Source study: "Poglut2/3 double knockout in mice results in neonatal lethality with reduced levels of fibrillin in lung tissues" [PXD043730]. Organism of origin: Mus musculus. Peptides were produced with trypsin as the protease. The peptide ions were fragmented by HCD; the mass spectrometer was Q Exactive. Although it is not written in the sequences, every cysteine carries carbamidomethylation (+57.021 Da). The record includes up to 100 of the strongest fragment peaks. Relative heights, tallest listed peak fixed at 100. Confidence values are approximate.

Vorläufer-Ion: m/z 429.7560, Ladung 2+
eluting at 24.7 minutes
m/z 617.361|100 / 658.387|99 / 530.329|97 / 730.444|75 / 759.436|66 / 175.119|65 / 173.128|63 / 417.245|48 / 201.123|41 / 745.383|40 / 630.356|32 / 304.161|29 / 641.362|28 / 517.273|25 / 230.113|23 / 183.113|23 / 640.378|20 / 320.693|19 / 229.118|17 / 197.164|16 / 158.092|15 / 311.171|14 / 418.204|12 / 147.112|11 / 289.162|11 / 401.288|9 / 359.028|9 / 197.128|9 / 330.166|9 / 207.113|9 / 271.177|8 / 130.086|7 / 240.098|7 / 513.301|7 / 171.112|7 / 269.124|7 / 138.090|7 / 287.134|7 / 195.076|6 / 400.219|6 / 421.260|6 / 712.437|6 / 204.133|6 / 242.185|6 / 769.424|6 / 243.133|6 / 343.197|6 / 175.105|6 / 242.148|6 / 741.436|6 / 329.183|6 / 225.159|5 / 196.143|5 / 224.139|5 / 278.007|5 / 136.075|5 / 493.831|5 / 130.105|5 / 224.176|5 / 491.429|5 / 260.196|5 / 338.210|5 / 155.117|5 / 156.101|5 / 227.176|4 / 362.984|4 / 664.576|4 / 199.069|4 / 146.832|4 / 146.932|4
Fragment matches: y5 (658.387); y4 (530.329); y6 (759.436); y1 (175.119); a2 (173.128); y3 (417.245); b2 (201.123); y2 (304.161); y5-NH3 (641.362); int. TQ (230.113); b2-H2O (183.113); y5-H2O (640.378); y5-H2O++ (320.693); y1-NH3 (158.092); b3-H2O (311.171); y4-NH3 (513.301); y2-NH3 (287.134); y3-NH3 (400.219); int. LE (243.133); int. TQL (343.197); int. QL (242.148); b3 (329.183); int. LL (227.176)
Possible sequences:
1. VTQLLER 99%
Modified residues: none; Bond coverage: 6 of 6; Neutral mass: 857.497 Da
Looks chimeric with: IDIVENR, 2+, precursor 429.74. Ions: b2 (229.118); y2 (289.162); y3 (418.204); y4 (517.273); y5 (630.356); y6 (745.383)